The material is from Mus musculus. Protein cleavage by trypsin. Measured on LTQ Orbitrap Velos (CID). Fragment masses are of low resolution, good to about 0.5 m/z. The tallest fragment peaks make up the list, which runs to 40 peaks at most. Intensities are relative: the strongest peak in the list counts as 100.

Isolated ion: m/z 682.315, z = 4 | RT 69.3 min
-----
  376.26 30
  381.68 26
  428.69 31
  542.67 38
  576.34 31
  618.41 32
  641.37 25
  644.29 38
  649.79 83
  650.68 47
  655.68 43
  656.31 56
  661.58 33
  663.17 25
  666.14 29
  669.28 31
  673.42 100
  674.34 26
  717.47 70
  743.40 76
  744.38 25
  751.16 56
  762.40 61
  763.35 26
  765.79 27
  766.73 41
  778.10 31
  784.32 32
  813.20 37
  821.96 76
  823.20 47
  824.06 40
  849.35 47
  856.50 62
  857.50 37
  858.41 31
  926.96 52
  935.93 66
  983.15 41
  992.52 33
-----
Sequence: [+229.1629]-DAEVVLC[+125.0477]GGTESM[+15.9949]SQSPYC[+125.0477]VR (strong, 90%)
Modified residues: a TMT 6/10/11-plex tag on the N-terminus, N-ethylmaleimide on C7, oxidation on M13 and N-ethylmaleimide on C19 | Molecular formula: C111[13C]4H181N28[15N]O41S3 | Calculated monoisotopic mass: 2725.2236 Da | Share of listed intensity explained: 40% | Backbone bonds with an ion: 7 of 20 | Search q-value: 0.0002 | Source protein: 3-ketoacyl-CoA thiolase, mitochondrial (Acaa2, Q8BWT1) | Position in protein: 110-130 | Species: Mus musculus | Measured neutral mass: 2725.231 Da
Peak labels:
| m/z | ion |
|---|---|
| 649.79 | y10 2+ |
| 743.40 | b5 |
| 821.96 | y14 2+ |
| 935.93 | y15 2+ |
| 856.50 | b6 |
| 762.40 | y5 |
| 849.35 | y6 |
| 983.15 | b16 2+ |
| 644.29 | b4 |
| 857.50 | b6 M+1 |
| 992.52 | y16 2+ |
| 763.35 | y5 M+1 |
| 381.68 | y5 2+ |
| 641.37 | b10-H2O 2+ or y10-NH3 2+ |